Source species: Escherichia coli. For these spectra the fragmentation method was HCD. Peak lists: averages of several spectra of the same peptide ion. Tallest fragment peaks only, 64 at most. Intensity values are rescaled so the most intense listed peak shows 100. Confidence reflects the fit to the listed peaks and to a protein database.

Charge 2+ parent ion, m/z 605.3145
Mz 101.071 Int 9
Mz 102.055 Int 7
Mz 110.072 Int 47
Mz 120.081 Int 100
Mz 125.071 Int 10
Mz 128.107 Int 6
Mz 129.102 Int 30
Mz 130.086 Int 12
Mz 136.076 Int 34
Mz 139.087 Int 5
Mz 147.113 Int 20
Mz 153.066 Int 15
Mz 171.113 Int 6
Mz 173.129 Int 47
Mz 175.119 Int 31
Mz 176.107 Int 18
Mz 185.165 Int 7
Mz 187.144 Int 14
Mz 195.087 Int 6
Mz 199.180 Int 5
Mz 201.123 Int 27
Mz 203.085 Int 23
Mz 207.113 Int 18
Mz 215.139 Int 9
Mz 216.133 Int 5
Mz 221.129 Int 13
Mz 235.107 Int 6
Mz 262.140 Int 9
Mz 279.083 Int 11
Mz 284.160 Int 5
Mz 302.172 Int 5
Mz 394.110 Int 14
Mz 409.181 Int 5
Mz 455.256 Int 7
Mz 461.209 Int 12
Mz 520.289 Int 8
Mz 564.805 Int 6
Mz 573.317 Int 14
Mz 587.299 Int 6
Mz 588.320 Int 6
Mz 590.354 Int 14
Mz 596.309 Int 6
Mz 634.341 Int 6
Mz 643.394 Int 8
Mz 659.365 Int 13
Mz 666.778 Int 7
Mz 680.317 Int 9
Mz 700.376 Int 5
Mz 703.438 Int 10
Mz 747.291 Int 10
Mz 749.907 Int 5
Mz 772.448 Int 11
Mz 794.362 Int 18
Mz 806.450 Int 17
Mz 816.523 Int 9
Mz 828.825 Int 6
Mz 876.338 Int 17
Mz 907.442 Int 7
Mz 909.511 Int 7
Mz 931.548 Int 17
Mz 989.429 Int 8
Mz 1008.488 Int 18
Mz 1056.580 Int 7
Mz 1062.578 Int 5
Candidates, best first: {"M[Oxidation]MDLISKIDK": "likely", "MM[Oxidation]DLISKIDK": "unlikely"}
Protein: PTS system mannose-specific EIIAB component (manX, P69797)
What each peak is, assuming the first:
147.11 → y1
262.14 → y2
590.35 → y5
703.44 → y6
816.52 → y7
931.55 → y8
1062.58 → y9
279.08 → b2
394.11 → b3
129.10 → y1-H2O
130.09 → y1-NH3
573.32 → prec-CH4SO++
596.31 → prec-H2O++